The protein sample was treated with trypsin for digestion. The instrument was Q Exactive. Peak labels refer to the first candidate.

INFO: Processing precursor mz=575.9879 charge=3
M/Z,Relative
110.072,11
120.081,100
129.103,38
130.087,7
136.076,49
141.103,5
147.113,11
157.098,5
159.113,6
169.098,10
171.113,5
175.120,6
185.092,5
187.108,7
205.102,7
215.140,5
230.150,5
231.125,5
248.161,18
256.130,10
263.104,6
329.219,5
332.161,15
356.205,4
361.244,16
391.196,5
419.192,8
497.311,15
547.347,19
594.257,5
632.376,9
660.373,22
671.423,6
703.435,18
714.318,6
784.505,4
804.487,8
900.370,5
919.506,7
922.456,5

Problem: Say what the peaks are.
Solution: {"y1": 147.113, "y2": 248.161, "y3": 361.244, "y5": 547.347, "y7": 703.435, "y8": 804.487, "y9": 919.506, "b3": 329.219, "b5": 497.311, "b6": 660.373, "b8": 922.456, "y1-H2O": 129.103, "y1-NH3": 130.087, "y2-H2O": 230.150, "a6": 632.376, "internal PA-CO": 141.103, "internal GV": 157.098, "internal VS-CO": 159.113, "internal PA": 169.098, "internal SP": 185.092, "internal VS": 187.108, "internal LT": 215.140, "internal SPA": 256.130, "internal FD": 263.104, "internal PAY": 332.161, "internal SPAY": 419.192, "internal PAYFD": 594.257, "imm F": 120.081, "imm Y": 136.076}

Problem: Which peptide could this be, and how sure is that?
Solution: KISPAYFDTGVSVLTK, very high
Likely also present: RAQQDDADILKHELGINLVR, charge 4, m/z 576.82; its peaks: y1 175.120, b3 356.205, y6 671.423, b6 714.318, y7 784.505